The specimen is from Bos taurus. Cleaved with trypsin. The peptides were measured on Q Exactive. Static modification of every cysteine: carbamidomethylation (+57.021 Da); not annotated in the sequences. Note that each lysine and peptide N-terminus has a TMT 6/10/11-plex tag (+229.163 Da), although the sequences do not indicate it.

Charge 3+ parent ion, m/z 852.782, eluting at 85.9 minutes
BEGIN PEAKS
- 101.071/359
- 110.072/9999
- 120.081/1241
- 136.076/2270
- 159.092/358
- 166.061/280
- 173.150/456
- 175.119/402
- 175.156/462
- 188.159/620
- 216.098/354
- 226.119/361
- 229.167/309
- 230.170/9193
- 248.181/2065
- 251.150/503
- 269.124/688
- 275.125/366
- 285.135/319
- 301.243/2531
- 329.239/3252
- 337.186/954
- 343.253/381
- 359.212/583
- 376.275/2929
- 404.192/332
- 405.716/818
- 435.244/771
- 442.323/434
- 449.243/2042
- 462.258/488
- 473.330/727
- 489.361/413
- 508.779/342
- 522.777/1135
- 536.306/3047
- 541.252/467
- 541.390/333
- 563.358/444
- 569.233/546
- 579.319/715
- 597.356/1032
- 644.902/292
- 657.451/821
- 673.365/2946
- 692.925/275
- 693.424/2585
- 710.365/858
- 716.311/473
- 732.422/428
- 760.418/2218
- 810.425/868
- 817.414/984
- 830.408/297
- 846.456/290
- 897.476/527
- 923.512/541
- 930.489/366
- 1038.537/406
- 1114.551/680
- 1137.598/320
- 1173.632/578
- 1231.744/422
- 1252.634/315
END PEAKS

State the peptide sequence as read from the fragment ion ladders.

The precursor has m/z 852.782 and charge 3+, which gives a neutral mass of 2555.324 Da.

For the y series, read from the C-terminus and start from water plus a proton (19.018):
y1 376.275: +357.257 = K(+229.16)
y2 536.306: +160.031 = C(+57.02)
y3 673.365: +137.059 = H
y4 810.425: +137.060 = H
y5 923.512: +113.087 = L/I
y6 1038.537: +115.025 = D
y7 1137.598: +99.061 = V
y8 1252.634: +115.036 = D
MH+ - last y ion: 1303.70 = residues left unassigned

The b series is read from the N-terminus and starts from a proton (1.007):
b1 329.239: +328.232 = V with the terminal +229.16
b(n) 597.356: +268.117 = a gap consistent with H + M
b(n) 760.418: +163.062 = Y
b(n) 897.476: +137.058 = H

Joining the ladders at b 897.476 and y 1252.634: 407.23 = residues left unassigned

What the steps support is V[268.117]YH[407.23]DVDLHHCK; they leave the rest open. Leu and Ile weigh the same, so both are written L.

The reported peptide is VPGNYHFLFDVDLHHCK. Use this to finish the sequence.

PGN weighs 268.117, for the gap of 268.117.
FLF weighs 407.221, for the gap of 407.23.
Its calculated mass is 2555.315 Da, and the precursor gives 2555.324.

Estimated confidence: near certain
Peak annotations: 110.07: immonium H; 120.08: immonium F; 136.08: immonium Y; 230.17: intact tag; 251.15: int. LH; 269.12: int. PGN; 275.13: int. HH; 285.14: int. HF; 301.24: a_1; 329.24: b_1; 337.19: y_3++; 376.28: y_1; 405.72: y_4++; 449.24: b_6++; 462.26: y_5++; 522.78: b_7++; 536.31: y_2; 579.32: b_8++; 597.36: b_4; 673.37: y_3; 710.37: b_10++; 716.31: int. PGNYHF; 732.42: a_5; 760.42: b_5; 810.43: y_4; 817.41: b_12++; 897.48: b_6; 923.51: y_5; 1038.54: y_6; 1114.55: y_16++; 1137.60: y_7; 1252.63: y_8